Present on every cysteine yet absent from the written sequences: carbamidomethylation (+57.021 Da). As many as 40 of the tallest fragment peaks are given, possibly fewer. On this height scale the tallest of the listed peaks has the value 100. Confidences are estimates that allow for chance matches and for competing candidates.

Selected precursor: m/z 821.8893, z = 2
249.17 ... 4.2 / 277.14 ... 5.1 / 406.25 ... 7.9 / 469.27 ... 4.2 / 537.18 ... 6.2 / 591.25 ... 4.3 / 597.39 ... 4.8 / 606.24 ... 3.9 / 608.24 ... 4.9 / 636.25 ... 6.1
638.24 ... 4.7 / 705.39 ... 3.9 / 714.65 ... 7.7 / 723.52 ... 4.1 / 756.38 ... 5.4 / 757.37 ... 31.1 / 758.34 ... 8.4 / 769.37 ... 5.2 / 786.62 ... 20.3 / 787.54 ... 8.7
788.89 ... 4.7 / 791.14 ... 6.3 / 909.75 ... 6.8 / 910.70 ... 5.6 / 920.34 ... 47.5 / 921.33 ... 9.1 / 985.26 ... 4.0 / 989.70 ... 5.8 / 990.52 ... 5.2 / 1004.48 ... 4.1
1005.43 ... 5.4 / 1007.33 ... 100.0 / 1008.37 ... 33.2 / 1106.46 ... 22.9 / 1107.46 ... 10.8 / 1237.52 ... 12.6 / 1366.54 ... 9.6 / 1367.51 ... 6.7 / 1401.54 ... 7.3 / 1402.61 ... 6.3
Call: LYEMVSYCQNISK[Label:13C(6)15N(2)] (prob. 0.99)
PTMs: a heavy SILAC label on K13 | Theoretical neutral mass: 1641.7622 Da | Precursor mass error: +1.1 ppm | Matched intensity: 77% | Bond coverage: 9 of 12 | Protein's organism: Homo sapiens | Order not fixed by the main ion series: L1-Y2, N10-I11, S12-K13
Peaks accounted for: 249.17 -> a2, 277.14 -> b2, 406.25 -> b3, 469.27 -> y4, 537.18 -> b4, 597.39 -> y5, 608.24 -> a5, 636.25 -> b5, 705.39 -> b6-H2O, 756.38 -> y12-H2O++, 757.37 -> y6, 758.34 -> y6 iso1, 920.34 -> y7, 921.33 -> y7 iso1, 1007.33 -> y8, 1008.37 -> y8 iso1, 1106.46 -> y9, 1107.46 -> y9 iso1, 1237.52 -> y10, 1366.54 -> y11, 1367.51 -> y11 iso1, 1401.54 -> b11, 1402.61 -> b11 iso1

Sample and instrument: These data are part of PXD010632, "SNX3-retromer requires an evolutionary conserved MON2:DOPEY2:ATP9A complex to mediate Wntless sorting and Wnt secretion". Taxonomy: Homo sapiens. Experimental condition: strain: RPE-1; material: cell lysate; extract: GFP nanotrap immunoprecipitation; silac channels: GFP (light), GFP-SNX3 (medium), GFP-SNX12 (heavy). Enzyme: trypsin. These are CID spectra acquired on LTQ Orbitrap Velos. Expect fragment mass errors of up to 0.5 m/z.